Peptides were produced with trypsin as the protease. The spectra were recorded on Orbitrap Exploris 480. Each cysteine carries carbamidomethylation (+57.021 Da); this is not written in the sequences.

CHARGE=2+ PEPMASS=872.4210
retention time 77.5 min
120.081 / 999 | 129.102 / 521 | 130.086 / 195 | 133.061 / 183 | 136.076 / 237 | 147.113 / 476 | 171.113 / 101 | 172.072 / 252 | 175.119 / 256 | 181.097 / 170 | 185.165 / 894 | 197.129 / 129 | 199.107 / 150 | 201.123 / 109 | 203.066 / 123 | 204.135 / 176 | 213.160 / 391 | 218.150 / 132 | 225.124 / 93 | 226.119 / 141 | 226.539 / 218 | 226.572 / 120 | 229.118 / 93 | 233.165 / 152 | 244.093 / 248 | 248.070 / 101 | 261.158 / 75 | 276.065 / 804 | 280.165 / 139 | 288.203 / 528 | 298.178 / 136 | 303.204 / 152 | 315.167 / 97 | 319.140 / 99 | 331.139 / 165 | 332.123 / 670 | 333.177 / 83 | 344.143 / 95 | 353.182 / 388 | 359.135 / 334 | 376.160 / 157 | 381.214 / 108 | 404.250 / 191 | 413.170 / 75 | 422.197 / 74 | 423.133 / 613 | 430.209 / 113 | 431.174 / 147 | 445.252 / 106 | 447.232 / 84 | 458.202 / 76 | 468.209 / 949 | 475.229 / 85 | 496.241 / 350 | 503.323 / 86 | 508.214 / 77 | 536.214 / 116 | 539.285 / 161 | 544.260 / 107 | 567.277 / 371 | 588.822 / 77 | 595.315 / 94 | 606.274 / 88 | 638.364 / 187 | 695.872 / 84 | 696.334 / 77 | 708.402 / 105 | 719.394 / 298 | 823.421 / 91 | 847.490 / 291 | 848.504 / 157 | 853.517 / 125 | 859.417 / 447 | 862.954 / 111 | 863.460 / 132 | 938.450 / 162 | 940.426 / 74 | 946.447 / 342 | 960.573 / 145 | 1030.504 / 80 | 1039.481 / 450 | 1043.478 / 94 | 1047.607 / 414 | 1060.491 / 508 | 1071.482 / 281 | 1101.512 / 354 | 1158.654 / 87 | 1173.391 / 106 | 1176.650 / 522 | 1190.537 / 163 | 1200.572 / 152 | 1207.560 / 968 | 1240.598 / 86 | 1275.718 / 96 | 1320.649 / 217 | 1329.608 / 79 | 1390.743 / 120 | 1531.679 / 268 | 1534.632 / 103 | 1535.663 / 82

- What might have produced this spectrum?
  VISDEVYDDLVYEGK
Confidence: very high, 99%
Runners-up: none close

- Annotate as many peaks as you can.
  {"y1-H2O": 129.102, "y1-NH3": 130.086, "immonium Y": 136.076, "y1": 147.113, "a2": 185.165, "y2": 204.135, "b2": 213.160, "y3-H2O": 315.167, "y3": 333.177, "y4": 496.241, "b5": 544.260, "y5": 595.315, "y7": 823.421, "y8": 938.450, "y9": 1101.512, "y10": 1200.572, "y11": 1329.608, "y13": 1531.679}

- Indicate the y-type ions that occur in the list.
  y1, y2, y3, y4, y5, y7, y8, y9, y10, y11 and y13.

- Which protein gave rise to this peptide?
  Aspartate/tyrosine/aromatic aminotransferase (Ferpe_1083, H9UCE5), residues 196 to 210.